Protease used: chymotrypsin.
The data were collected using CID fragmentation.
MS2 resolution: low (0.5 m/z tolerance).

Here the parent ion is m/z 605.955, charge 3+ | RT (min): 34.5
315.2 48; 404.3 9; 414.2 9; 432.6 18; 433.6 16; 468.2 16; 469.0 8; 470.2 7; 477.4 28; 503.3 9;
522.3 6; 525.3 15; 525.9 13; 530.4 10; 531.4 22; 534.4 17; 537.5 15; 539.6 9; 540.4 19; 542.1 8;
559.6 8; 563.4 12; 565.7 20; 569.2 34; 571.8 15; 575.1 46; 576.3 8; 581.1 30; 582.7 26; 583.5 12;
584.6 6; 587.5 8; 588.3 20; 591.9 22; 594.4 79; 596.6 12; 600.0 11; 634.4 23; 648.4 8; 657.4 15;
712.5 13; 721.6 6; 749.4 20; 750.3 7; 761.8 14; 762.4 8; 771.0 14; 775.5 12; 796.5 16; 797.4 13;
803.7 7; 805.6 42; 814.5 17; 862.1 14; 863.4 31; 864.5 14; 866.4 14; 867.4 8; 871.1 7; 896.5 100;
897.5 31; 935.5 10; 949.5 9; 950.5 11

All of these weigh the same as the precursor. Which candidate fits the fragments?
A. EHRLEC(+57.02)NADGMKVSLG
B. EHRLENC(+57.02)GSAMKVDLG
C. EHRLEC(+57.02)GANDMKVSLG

The answer is C. b and y ions matched: 12 for A, 7 for B and 16 for C.

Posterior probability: 99%
Marked peaks: 805.6 [b14-18^2+], 863.4 [y8], 477.4 [b8^2+], 634.4 [y6], 591.9 [b10^2+], 749.4 [y7], 814.5 [b14^2+], 534.4 [b9^2+], 468.2 [y9^2+ or b8-18^2+], 657.4 [b11^2+], 771.0 [b13^2+], 775.5 [y14^2+], 503.3 [y5], 648.4 [b11-18^2+ or b5-17], 871.1 [b15^2+], 750.3 [y7 isotope], 721.6 [b12^2+]